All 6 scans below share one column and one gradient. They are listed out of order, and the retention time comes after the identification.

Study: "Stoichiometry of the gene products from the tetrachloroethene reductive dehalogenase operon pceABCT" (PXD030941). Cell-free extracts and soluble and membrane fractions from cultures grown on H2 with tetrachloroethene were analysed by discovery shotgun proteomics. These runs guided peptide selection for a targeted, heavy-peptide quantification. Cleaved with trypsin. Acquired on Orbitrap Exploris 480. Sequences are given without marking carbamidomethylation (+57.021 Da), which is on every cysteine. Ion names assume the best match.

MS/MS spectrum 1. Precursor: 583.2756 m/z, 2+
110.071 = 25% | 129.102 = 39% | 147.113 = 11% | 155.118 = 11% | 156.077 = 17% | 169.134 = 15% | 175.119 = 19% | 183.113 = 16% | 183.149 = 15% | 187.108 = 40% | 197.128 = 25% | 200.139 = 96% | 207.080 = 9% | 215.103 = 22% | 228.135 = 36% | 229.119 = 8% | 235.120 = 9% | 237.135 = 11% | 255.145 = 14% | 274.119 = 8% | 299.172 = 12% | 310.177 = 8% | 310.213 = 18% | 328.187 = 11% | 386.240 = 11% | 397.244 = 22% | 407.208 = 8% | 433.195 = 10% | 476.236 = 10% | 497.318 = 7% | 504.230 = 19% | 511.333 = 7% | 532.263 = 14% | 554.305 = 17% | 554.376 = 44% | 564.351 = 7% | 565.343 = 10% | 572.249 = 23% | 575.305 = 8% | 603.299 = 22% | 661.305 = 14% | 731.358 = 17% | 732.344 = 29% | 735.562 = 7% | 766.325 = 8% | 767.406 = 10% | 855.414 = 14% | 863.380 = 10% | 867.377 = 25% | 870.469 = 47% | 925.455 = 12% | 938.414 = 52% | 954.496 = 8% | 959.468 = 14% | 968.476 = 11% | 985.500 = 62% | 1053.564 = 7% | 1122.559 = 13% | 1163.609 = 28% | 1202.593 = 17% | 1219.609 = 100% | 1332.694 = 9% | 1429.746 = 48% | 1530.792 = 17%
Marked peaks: 207.08 y2, 572.25 y5, 766.33 y7, 867.38 y8, 938.41 y9, 228.14 b2, 299.17 b3, 731.36 b7, 959.47 b9, 200.14 a2, 433.20 int. TGHH, 110.07 H immonium
Ranked matches: {"NLATGHHVEMG": "99%"}
Recorded at 39.8 min

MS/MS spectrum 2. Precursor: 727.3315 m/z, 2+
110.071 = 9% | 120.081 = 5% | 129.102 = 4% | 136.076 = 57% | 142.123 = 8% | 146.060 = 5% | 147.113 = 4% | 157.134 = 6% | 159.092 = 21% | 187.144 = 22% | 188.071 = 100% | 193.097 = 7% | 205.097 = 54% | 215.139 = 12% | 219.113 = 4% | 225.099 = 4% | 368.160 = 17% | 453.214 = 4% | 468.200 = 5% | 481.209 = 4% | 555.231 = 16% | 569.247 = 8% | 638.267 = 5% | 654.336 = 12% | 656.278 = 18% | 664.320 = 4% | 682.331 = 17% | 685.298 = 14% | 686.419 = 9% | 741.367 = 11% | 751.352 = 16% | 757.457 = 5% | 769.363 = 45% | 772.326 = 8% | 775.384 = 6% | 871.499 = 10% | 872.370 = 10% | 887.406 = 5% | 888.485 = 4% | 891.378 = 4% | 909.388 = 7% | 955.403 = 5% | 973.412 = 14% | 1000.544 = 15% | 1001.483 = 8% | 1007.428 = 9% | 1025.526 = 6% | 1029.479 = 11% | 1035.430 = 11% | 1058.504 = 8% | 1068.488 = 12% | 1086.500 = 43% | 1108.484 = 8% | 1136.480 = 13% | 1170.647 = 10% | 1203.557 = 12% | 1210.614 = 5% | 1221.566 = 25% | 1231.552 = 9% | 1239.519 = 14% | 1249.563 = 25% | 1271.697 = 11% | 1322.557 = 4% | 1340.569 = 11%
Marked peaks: 205.10 y1, 368.16 y2, 685.30 y5, 772.33 y6, 909.39 y7, 1239.52 y10, 1340.57 y11, 215.14 b2, 682.33 b6, 769.36 b7, 1029.48 b9, 1086.50 b10, 1249.56 b11, 891.38 y7-H2O, 1322.56 y11-H2O, 664.32 b6-H2O, 751.35 b7-H2O, 1068.49 b10-H2O, 1231.55 b11-H2O, 187.14 a2, 654.34 a6, 741.37 a7, 1001.48 a9, 1058.50 a10, 1221.57 a11, 225.10 int. HS, 468.20 int. GSWH, 481.21 int. PYGY, 110.07 H immonium, 136.08 Y immonium, 159.09 W immonium
Ranked matches: {"ITGSWHSPYGYW": "99%"}
Recorded at 63.9 min

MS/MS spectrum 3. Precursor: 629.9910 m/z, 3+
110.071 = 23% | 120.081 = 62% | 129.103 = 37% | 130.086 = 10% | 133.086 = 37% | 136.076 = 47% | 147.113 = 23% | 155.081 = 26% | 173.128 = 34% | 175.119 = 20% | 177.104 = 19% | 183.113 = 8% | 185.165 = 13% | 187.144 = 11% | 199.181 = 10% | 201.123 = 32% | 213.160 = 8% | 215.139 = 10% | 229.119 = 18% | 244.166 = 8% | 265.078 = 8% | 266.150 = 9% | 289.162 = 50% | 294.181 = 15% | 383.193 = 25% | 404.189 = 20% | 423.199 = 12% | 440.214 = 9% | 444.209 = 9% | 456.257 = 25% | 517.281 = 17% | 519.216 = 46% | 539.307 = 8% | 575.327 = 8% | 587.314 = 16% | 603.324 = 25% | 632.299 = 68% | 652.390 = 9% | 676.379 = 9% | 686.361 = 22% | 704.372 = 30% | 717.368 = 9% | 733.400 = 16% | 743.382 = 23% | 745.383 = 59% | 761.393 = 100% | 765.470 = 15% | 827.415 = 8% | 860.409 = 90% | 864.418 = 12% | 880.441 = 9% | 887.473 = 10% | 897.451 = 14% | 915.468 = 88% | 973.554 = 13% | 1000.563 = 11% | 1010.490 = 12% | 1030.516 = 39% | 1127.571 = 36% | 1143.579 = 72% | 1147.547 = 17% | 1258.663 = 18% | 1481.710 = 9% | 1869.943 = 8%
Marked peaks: 175.12 y1, 289.16 y2, 404.19 y3, 519.22 y4, 632.30 y5, 745.38 y6, 860.41 y7, 1030.52 y9, 1127.57 y10, 456.26 b4, 603.32 b5, 704.37 b6, 761.39 b7, 915.47 b9, 1143.58 b11, 686.36 b6-H2O, 743.38 b7-H2O, 897.45 b9-H2O, 575.33 a5, 676.38 a6, 733.40 a7, 887.47 a9, 155.08 int. GP, 201.12 int. EV-CO, 229.12 int. EV, 383.19 int. PGLD, 120.08 F immonium
Ranked matches: {"RAEVFTGPGLDLLDDNR": "99%"}
Recorded at 64.1 min

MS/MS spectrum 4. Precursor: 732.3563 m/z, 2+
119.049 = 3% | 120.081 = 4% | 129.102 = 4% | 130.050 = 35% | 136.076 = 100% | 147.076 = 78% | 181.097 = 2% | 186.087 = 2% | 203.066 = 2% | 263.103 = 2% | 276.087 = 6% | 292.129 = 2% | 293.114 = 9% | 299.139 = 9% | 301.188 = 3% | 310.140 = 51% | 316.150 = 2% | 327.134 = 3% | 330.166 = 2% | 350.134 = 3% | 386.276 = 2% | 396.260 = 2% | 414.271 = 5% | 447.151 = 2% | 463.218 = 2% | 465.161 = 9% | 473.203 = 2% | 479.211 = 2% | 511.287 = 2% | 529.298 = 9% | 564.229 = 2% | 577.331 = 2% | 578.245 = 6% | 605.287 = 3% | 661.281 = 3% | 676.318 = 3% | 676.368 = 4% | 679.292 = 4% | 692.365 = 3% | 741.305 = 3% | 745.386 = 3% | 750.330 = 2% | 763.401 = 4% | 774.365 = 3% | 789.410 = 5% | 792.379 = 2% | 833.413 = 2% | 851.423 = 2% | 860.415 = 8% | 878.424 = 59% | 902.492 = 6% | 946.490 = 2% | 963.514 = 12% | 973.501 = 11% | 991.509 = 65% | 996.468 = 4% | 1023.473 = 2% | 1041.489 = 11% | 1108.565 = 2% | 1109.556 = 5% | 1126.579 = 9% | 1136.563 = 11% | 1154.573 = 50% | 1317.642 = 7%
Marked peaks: 147.08 y1, 310.14 y2, 473.20 y3, 301.19 b3, 414.27 b4, 529.30 b5, 676.37 b6, 763.40 b7, 878.42 b8, 991.51 b9, 1154.57 b10, 1317.64 b11, 130.05 y1-NH3, 292.13 y2-H2O, 293.11 y2-NH3, 396.26 b4-H2O, 511.29 b5-H2O, 745.39 b7-H2O, 860.42 b8-H2O, 973.50 b9-H2O, 1136.56 b10-H2O, 386.28 a4, 963.51 a9, 1126.58 a10, 203.07 int. SD, 263.10 int. DF, 299.14 int. YY-CO, 316.15 int. SDI, 327.13 int. YY, 330.17 int. TID, 350.13 int. DFS, 463.22 int. IDFS, 465.16 int. DFSD, 479.21 int. SDIY, 120.08 F immonium, 136.08 Y immonium
Ranked matches: {"KATIDFSDIYYQ": "99%"}
Recorded at 62.6 min

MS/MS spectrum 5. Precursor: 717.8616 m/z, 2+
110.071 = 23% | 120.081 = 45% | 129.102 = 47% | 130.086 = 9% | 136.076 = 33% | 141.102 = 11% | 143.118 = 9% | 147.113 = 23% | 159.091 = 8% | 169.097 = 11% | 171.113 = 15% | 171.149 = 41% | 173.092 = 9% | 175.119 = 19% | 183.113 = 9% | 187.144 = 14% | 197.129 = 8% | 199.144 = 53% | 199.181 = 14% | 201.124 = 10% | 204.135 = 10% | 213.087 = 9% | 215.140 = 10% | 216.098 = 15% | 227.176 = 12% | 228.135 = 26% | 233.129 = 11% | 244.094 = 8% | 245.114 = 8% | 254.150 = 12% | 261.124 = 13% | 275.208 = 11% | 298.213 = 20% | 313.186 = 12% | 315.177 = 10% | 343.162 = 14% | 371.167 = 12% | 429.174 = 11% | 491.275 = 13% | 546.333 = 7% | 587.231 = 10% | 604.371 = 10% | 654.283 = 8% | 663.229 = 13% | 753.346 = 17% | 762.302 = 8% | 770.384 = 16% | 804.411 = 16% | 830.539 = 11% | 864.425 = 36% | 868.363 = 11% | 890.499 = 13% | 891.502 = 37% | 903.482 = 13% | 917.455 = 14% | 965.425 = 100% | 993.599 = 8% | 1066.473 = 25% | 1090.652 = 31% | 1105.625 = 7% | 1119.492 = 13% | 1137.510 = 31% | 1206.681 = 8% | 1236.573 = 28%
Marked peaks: 147.11 y1, 204.14 y2, 753.35 y7, 965.43 y9, 1066.47 y10, 1137.51 y11, 1236.57 y12, 199.14 b2, 298.21 b3, 129.10 y1-H2O, 130.09 y1-NH3, 1119.49 y11-H2O, 171.15 a2, 663.23 int. PDMMGM
Ranked matches: {"VVVATPDMMGMVGK": "99%"}
Recorded at 62.8 min

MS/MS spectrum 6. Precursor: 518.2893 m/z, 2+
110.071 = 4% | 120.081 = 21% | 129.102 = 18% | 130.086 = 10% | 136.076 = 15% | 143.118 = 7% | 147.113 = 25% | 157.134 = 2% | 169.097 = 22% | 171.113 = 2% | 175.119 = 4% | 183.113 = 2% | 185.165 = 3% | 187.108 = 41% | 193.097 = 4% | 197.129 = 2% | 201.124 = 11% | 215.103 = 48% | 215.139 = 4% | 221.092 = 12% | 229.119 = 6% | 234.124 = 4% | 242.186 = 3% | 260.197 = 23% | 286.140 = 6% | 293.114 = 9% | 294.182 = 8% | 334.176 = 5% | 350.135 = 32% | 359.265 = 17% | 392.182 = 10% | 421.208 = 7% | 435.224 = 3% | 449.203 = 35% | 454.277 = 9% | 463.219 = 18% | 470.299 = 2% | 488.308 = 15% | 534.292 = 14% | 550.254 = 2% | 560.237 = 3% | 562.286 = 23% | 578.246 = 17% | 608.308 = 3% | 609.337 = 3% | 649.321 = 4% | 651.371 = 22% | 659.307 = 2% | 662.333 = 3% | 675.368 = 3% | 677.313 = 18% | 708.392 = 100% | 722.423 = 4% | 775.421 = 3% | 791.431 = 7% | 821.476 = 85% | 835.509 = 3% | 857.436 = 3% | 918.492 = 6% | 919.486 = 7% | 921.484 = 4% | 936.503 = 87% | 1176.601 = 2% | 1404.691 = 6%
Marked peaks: 147.11 y1, 260.20 y2, 359.27 y3, 488.31 y4, 651.37 y5, 708.39 y6, 821.48 y7, 936.50 y8, 215.10 b2, 677.31 b6, 129.10 y1-H2O, 130.09 y1-NH3, 242.19 y2-H2O, 470.30 y4-H2O, 918.49 y8-H2O, 659.31 b6-H2O, 187.11 a2, 649.32 a6, 143.12 int. LG-CO, 171.11 int. LG, 193.10 int. GY-CO, 201.12 int. DL-CO, 221.09 int. GY, 229.12 int. DL, 286.14 int. DLG, 293.11 int. YE, 334.18 int. LGY, 350.14 int. GYE, 392.18 int. YEV, 449.20 int. DLGY, 463.22 int. LGYE, 136.08 Y immonium
Ranked matches: {"VDLGYEVIK": "99%"}
Recorded at 57.3 min